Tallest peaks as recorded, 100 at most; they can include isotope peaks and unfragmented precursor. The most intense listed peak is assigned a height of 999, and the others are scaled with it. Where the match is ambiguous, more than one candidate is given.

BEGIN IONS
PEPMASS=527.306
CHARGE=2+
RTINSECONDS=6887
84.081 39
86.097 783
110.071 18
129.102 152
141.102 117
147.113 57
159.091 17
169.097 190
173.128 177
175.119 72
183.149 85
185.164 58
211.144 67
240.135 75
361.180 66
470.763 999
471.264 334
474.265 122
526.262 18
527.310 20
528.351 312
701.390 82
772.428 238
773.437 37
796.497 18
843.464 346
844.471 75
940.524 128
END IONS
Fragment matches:
ion	m/z
y1	175.119
y3	361.180
y4	474.265
y6	701.390
y7	772.428
y8	843.464
y9	940.524
y9++	470.763
b2	211.144
a2	183.149
internal PA-CO	141.102
internal PA	169.097
internal PAA	240.135
L/I immonium	86.097
y9++ 13C	471.264
y7 13C	773.437
y8 13C	844.471
Putative peptide: IPAANILGER
How sure: 0.50
Other contenders: IPAANLLGER - 0.50

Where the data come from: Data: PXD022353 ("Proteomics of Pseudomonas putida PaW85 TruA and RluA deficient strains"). The sample under study is from Pseudomonas putida KT2440. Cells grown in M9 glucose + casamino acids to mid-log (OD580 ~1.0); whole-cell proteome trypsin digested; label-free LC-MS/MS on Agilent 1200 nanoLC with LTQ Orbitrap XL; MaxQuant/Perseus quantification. Digestion: trypsin. The spectra were recorded on LTQ Orbitrap XL.